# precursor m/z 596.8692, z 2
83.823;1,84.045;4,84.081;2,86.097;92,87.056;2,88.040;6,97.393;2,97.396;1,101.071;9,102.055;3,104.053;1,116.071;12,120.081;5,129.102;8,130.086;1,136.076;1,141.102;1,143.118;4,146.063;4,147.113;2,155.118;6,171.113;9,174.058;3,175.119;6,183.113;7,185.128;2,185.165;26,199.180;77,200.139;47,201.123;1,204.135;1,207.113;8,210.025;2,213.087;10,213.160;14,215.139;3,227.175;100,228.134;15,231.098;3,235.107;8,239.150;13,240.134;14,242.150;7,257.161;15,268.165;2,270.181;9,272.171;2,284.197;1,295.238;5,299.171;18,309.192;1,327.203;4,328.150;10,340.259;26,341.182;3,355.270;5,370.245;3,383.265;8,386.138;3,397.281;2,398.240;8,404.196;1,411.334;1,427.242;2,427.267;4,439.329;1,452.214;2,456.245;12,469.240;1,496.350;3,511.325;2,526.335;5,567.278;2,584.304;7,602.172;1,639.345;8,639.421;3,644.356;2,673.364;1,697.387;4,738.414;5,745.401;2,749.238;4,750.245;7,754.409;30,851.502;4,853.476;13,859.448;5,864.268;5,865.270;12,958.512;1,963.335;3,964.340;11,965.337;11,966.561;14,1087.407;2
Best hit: IIIVGIQKPDP - 99%
Molecular formula: C56H97N13O15; Monoisotopic mass: 1191.7227 Da; Precursor mass error: +1.0 ppm; Explained intensity: 66%; Bonds covered: 9 of 10; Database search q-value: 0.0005; Protein's organism: Porites lobata; Residues the ladder does not order: none
Fragment ions: 227.175 (b2), 86.097 (immonium L/I), 199.180 (a2), 754.409 (y7), 185.165 (int. IV-28), 340.259 (b3), 299.171 (int. GIQ), 257.161 (int. QK), 213.160 (int. IV), 966.561 (y9), 853.476 (y8), 116.071 (y1), 456.245 (y4), 213.087 (y2-18), 328.150 (y3), 101.071 (immonium Q), 270.181 (int. IVG), 171.113 (int. GI), 383.265 (int. IIVG), 398.240 (int. VGIQ), 242.150 (int. IQ), 584.304 (y5), 88.040 (immonium D), 84.045 (immonium Q-17), 697.387 (y6), 427.267 (int. GIQK), 143.118 (int. GI-28), 496.350 (b5), 370.245 (int. IQK), 341.182 (int. KPD), 231.098 (y2), 84.081 (immonium K-17), 567.278 (y5-17), 427.242 (y8^2), 439.329 (b4), 411.334 (a4), 469.240 (int. QKPD)

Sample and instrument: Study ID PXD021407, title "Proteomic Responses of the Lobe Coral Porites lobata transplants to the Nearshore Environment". This one is from Porites lobata. Reciprocal transplant experiment with lobe coral colonies from a polluted nearshore site and a less polluted offshore site, testing whether the populations are locally adapted. Fragments of three colonies per population were back- or cross-transplanted for 30 days (4 origin-by-site treatments) and the coral host proteome was compared. Conditions of this sample: material: coral fragment; extract: host S9 post-mitochondrial protein fraction, tryptic digest. Digest: trypsin. Spectra were acquired by HCD fragmentation; the instrument was Q Exactive.